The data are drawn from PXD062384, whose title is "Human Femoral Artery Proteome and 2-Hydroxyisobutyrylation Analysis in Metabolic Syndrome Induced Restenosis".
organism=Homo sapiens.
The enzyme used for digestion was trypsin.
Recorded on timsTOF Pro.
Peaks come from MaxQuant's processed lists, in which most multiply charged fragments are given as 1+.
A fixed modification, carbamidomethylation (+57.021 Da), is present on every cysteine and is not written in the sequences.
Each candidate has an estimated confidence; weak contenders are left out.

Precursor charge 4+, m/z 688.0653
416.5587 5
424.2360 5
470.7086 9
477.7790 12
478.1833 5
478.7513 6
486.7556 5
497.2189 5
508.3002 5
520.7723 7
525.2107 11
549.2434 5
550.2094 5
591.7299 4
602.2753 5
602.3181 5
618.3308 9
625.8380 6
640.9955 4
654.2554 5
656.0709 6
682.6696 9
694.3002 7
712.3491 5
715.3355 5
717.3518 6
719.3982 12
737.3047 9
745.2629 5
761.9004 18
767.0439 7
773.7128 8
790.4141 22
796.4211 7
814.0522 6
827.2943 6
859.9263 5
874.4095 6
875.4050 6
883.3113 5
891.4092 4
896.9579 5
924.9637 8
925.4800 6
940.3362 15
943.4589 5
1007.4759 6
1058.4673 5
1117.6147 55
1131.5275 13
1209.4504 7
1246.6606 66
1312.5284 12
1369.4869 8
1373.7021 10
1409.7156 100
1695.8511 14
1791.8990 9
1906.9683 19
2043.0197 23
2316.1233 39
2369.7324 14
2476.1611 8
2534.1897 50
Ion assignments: 477.7790 -> y9²⁺; 1117.6147 -> y10 +Y; 1246.6606 -> y11 +E; 1409.7156 -> y12 +Y; 761.9004 -> y13²⁺ +L; 790.4141 -> y14²⁺ +G; 1791.8990 -> y16 +PD; 924.9637 -> y17²⁺ +G; 2043.0197 -> y19 +HG; 2316.1233 -> y21 +SW; 2476.1611 -> y22 +C; 883.3113 -> b8-H2O; 940.3362 -> b9-H2O; 1209.4504 -> b12-H2O
Plausible peptides:
1. ESGCSWHGGPDGLYEYLRPSGTPAR (confidence 90%)
Formula: C119H173N35O39S
Calculated monoisotopic mass: 2748.2351 Da
Mass error: -1.1 ppm
Bond coverage: 11 of 24
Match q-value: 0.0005
From protein: Aldehyde dehydrogenase family 16 member A1 (ALDH16A1, Q8IZ83)
Residues: 469-493
Neutral mass: 2748.232 Da
Residues the ladder does not order: E1-G3, S5-W6, H7-G8, P10-D11, L17-R25